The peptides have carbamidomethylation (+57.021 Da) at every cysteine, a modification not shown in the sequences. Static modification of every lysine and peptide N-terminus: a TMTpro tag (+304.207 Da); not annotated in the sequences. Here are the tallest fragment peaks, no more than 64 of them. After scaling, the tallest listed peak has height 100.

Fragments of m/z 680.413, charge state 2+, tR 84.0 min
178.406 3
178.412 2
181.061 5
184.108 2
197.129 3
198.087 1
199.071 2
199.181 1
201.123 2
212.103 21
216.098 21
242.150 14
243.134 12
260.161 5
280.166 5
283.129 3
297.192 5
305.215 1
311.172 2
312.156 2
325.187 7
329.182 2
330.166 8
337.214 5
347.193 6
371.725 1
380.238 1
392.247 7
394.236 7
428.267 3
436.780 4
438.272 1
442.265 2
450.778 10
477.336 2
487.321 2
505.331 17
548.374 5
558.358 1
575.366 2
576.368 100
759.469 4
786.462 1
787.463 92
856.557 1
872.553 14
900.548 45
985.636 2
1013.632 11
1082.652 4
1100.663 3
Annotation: {"y2": 260.16, "y3": 347.19, "b1": 392.25, "b2": 505.33, "b3": 576.37, "b5": 787.46, "b6": 900.55, "b7": 1013.63, "b8": 1100.66, "y2-H2O": 242.15, "y2-NH3": 243.13, "y3-H2O": 329.18, "y3-NH3": 330.17, "y4-H2O": 442.27, "b2-H2O": 487.32, "b3-H2O": 558.36, "b8-H2O": 1082.65, "a2": 477.34, "a3": 548.37, "a5": 759.47, "a6": 872.55, "a7": 985.64, "internal PN-CO": 184.11, "internal SQ-H2O": 198.09, "internal IS": 201.12, "internal PN": 212.10, "internal SQ": 216.10, "internal PNI": 325.19, "internal PNII": 438.27, "whole tag": 305.22}
Putative IDs:
1. SLAPNIISQL (confidence 0.99)
Formula: C55[13C]7H107N13[15N]2O18 | Monoisotopic mass: 1358.8094 Da | Matched intensity: 86% | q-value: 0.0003 | Measured neutral mass: 1358.811 Da | Order not shown by the fragments: P4-N5, Q9-L10

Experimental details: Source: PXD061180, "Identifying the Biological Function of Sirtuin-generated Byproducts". Sample source (organism): Homo sapiens. Sample details: strain: HCT116; material: cell lysate; extract: soluble fraction after 48-58 °C heat gradient; multiplexed treatments: water control, O-acetyl-ADP-ribose, ADP-ribose, nicotinamide, NAD, AMP (1 mM each). The enzyme used for digestion was trypsin. Instrument and fragmentation method: Orbitrap Fusion Lumos, HCD.